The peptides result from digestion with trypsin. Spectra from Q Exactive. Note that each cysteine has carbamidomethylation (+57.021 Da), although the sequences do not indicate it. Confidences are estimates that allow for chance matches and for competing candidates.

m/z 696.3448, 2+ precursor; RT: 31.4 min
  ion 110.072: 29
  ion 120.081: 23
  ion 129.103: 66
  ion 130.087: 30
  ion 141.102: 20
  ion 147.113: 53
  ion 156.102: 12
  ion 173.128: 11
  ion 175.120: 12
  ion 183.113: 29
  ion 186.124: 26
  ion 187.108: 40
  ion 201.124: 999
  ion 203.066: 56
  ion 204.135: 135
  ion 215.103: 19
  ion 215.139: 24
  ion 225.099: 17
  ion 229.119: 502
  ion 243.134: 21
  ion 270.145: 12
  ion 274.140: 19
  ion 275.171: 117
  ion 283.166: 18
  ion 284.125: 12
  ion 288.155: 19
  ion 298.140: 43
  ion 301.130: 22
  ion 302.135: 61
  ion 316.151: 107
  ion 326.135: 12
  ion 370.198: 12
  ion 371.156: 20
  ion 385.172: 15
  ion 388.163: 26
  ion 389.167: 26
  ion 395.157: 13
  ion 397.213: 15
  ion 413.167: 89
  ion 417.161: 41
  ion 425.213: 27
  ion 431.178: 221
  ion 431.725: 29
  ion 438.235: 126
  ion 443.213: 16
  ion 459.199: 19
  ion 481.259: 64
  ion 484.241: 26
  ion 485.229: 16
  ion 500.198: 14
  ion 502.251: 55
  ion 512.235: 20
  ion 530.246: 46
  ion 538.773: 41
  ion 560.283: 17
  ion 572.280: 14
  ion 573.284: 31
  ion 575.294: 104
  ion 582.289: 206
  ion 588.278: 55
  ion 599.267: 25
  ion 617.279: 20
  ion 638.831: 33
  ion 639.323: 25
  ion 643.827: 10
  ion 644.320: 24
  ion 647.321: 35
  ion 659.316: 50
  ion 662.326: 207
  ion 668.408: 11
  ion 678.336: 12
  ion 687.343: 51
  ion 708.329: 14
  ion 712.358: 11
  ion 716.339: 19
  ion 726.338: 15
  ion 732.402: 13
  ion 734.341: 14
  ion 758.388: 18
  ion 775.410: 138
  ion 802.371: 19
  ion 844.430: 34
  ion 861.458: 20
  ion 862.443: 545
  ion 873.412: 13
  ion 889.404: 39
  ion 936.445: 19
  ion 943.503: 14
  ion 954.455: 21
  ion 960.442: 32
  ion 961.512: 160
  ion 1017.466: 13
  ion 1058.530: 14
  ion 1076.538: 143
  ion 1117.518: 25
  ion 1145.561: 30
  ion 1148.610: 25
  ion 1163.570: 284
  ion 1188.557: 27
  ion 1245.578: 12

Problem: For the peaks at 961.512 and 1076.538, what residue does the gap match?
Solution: Gap: 115.026 | Match: aspartate (D) | Residue mass: 115.027

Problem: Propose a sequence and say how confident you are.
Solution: DLSDVSLSHYAGK (99%)

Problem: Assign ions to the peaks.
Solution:
y1+: 147.113
y2+: 204.135
y3+: 275.171
y4+: 438.235
y5+: 575.294
y6+: 662.326
y7+: 775.410
y8+: 862.443
y8++: 431.725
y9+: 961.512
y9++: 481.259
y10+: 1076.538
y10++: 538.773
y11+: 1163.570
y11++: 582.289
y12++: 638.831
b2+: 229.119
b3+: 316.151
b4+: 431.178
b5+: 530.246
b6+: 617.279
b9+: 954.455
b10+: 1117.518
b11+: 1188.557
b12+: 1245.578
y1-H2O+: 129.103
y1-NH3+: 130.087
y2-H2O+: 186.124
y2-NH3+: 187.108
y6-H2O+: 644.320
y7-NH3+: 758.388
y8-H2O+: 844.430
y9-H2O+: 943.503
y10-H2O+: 1058.530
y11-H2O+: 1145.561
y11-H2O++: 573.284
b3-H2O+: 298.140
b4-H2O+: 413.167
b5-H2O+: 512.235
b6-H2O+: 599.267
b7-H2O+: 712.358
b9-H2O+: 936.445
a2+: 201.124
a3+: 288.155
a5+: 502.251
precursor-H2O++: 687.343
internal-SD: 203.066
internal-DV: 215.103
internal-SH: 225.099
internal-SDV-H2O: 284.125
internal-HY: 301.130
internal-SDV: 302.135
internal-SHY: 388.163
internal-SDVS: 389.167
internal-SLSH: 425.213
internal-SHYA: 459.199
Imm-H: 110.072
y12++ M+1: 639.323

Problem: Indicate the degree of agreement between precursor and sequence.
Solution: The expected m/z is 696.3437, making the error +1.6 ppm.

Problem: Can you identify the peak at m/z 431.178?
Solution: The ion at m/z 431.178 is b4+, corresponding to the first 4 residues (DLSD), charge 1+.

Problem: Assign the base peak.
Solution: m/z 201.124, ion a2+, the first 2 residues (DL), charge 1+, minus CO.